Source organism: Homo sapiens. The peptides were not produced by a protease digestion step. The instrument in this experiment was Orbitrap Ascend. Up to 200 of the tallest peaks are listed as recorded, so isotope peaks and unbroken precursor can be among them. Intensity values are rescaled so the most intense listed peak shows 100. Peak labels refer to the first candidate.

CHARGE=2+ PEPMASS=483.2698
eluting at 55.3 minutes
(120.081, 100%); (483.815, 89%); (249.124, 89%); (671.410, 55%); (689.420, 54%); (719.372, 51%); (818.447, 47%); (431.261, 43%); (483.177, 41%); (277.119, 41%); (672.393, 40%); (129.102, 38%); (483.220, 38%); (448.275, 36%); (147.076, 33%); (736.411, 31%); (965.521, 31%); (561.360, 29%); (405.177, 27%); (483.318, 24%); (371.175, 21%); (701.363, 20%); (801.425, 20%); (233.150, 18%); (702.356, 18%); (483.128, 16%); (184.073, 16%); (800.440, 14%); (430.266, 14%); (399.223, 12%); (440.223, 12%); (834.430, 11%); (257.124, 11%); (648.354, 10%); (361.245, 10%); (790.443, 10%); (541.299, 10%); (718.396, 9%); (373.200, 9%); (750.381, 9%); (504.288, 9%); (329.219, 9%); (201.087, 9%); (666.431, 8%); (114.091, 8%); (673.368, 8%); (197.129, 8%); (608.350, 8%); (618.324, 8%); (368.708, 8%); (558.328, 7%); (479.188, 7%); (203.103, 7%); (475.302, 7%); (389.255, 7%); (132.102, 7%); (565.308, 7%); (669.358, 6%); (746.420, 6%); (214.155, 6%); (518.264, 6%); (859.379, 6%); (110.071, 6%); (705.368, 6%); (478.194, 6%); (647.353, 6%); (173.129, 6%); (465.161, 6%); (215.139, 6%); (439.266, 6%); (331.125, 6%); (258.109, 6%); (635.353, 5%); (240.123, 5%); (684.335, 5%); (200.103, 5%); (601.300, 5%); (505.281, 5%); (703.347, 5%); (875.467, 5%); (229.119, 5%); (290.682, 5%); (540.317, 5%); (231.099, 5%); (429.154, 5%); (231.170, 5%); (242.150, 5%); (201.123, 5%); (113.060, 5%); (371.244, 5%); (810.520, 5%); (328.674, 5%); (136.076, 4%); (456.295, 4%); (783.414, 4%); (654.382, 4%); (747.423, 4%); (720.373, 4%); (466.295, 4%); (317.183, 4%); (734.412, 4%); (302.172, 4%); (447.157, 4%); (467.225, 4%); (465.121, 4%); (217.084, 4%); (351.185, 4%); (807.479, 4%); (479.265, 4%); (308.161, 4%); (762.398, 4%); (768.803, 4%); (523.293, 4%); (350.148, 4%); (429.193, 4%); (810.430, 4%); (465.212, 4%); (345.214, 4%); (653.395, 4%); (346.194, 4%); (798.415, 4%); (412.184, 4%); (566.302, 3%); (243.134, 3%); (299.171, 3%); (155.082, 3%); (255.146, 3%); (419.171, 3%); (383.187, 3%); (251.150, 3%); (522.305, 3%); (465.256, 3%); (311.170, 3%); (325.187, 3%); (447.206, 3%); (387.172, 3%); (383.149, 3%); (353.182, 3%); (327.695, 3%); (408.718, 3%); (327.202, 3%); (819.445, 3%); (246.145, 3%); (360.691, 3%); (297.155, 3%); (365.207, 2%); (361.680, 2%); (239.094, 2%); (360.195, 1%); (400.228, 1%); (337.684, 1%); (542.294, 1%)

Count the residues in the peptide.
Its length is 8 residues.

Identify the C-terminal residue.
L/I = leucine or isoleucine.

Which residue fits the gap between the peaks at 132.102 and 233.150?
The difference is 101.048, which corresponds to threonine (T), residue mass 101.048.

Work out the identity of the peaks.
132.10: y1 +I
233.15: y2 +T
361.25: y3 +K
448.28: y4 +S
561.36: y5 +I
689.42: y6 +Q
345.21: y6 2+
277.12: b2 +FE
405.18: b3 +Q
518.26: b4 +I
834.43: b7 +SKT
114.09: y1-H2O
215.14: y2-H2O
430.27: y4-H2O
671.41: y6-H2O
672.39: y6-NH3
408.72: b7-H2O 2+
249.12: a2
173.13: int. IS-CO
201.12: int. IS
214.16: int. QI-CO
242.15: int. QI
258.11: int. EQ
299.17: int. SKT-H2O
317.18: int. SKT
329.22: int. ISK
120.08: F immonium

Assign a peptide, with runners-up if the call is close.
FEQISKTI
Chance of being right: 0.99
Likely also present: KLFDNTVGA, charge 2, m/z 482.76; its peaks: y2 147.08, y3 246.15, b3 389.26, b5 618.32, b6 719.37, b8 875.47